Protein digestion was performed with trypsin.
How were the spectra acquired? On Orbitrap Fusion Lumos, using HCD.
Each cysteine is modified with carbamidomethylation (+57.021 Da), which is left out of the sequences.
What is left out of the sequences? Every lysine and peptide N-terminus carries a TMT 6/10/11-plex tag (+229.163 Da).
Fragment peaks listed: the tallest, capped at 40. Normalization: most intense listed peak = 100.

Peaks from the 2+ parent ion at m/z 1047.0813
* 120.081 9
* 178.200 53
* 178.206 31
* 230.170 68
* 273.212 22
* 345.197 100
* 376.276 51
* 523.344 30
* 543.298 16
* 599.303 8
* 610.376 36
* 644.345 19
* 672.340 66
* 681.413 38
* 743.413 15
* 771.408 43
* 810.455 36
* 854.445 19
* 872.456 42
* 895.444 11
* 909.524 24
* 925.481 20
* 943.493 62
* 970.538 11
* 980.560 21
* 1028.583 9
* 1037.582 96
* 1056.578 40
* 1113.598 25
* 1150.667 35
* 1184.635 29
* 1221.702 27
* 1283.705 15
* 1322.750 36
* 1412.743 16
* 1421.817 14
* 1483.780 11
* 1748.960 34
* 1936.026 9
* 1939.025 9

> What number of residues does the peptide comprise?
A total of 16 residues.

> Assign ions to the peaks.
y1 at 376.276 | y2 at 523.344 | y3 at 610.376 | y4 at 681.413 | y5 at 810.455 | y6 at 909.524 | y7 at 980.560 | y8 at 1037.582 | y9 at 1150.667 | y10 at 1221.702 | y11 at 1322.750 | y12 at 1421.817 | y15 at 1748.960 | b1 at 345.197 | b3 at 543.298 | b4 at 672.340 | b5 at 771.408 | b6 at 872.456 | b7 at 943.493 | b8 at 1056.578 | b9 at 1113.598 | b10 at 1184.635 | b11 at 1283.705 | b12 at 1412.743 | b13 at 1483.780 | b6-H2O at 854.445 | b7-H2O at 925.481 | a4 at 644.345 | a5 at 743.413 | a8 at 1028.583 | internal PTEVTA at 599.303 | F immonium at 120.081 | tag ion at 230.170

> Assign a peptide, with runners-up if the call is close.
DPTEVTAIGAVEASFK - 99%

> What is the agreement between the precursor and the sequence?
theoretical_mz=1047.0802; error=+1.1 ppm.